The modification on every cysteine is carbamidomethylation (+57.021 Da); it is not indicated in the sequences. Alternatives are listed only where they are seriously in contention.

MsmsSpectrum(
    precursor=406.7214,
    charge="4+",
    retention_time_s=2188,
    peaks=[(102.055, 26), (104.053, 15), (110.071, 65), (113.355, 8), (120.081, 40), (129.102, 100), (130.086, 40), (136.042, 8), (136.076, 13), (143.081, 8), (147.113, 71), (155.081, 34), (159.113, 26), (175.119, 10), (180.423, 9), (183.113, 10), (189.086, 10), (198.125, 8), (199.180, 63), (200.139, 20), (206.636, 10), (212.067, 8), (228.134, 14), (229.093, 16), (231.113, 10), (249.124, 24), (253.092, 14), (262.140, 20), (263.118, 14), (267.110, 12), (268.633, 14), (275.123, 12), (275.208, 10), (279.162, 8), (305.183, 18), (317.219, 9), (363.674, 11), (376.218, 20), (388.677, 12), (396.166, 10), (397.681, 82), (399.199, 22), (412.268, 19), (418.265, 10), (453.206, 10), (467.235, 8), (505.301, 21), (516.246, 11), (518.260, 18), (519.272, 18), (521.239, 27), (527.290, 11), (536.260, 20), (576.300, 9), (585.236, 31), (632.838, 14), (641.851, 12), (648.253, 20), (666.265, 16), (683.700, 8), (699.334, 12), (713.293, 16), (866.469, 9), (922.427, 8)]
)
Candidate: INNLTEHFKDHKK
Posterior probability: 99%
Modifications: none | Formula: C72H114N22O21 | Monoisotopic mass: 1622.8529 Da | Bonds covered: 6 of 12 | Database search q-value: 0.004 | Measured neutral mass: 1622.856 Da
Peaks accounted for: 102.055 = immonium E, 110.071 = immonium H, 120.081 = immonium F, 129.102 = y1-H2O, 130.086 = y1-NH3, 147.113 = y1, 198.125 = y3-NH3++, 200.139 = a2, 206.636 = y3++, 228.134 = b2, 275.208 = y2, 412.268 = y3, 527.290 = y4, 576.300 = y9-H2O++, 632.838 = y10-H2O++, 641.851 = y10++

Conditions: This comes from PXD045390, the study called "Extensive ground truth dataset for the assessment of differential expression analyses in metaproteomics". Digested with trypsin. Data were collected with HCD fragmentation on Orbitrap Exploris 480.